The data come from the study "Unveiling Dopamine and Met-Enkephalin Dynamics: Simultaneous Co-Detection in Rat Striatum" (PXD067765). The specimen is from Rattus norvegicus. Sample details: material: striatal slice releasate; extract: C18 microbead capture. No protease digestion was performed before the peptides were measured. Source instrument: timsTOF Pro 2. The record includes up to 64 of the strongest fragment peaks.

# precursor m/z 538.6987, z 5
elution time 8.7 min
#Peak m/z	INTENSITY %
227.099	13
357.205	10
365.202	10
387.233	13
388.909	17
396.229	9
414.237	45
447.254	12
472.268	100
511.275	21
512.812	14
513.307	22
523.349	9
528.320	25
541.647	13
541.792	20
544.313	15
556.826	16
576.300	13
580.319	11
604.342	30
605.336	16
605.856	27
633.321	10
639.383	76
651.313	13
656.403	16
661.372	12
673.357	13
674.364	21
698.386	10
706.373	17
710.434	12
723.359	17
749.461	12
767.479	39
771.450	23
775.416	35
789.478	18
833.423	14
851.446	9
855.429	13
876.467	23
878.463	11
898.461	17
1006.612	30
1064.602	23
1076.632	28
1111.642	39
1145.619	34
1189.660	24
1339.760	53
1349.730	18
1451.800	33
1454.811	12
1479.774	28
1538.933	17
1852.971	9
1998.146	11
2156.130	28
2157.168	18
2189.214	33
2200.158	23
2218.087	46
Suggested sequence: RVASPKKKESVEKAM(+15.99)KTTTTPEVK
Conf.: 0.99
Could also be: nothing close
Chemical formula: C115H205N33O38S
Mass error: -10.1 ppm
Explained intensity: 51%
Bonds covered: 14 of 23
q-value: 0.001
Residues the ladder does not order: R1-S4, K8-E9, K13-A14, M15-K16, P21-K24
Fragment ions: {"PE internal": 227.099, "y3-H2O": 357.205, "b4-H2O": 396.229, "b4": 414.237, "b12+++": 447.254, "y4": 472.268, "b5": 511.275, "b9++": 512.812, "y10++": 576.300, "b16+++": 605.336, "b11++": 605.856, "b6": 639.383, "b12-H2O++": 661.372, "y6": 674.364, "b19+++": 706.373, "b7-H2O": 749.461, "b7": 767.479, "y7": 775.416, "y15++": 833.423, "y8": 876.467, "b9-H2O": 1006.612, "b10": 1111.642, "b12": 1339.760, "y13": 1479.774, "b14": 1538.933, "b18-H2O": 1998.146, "b20-H2O": 2200.158}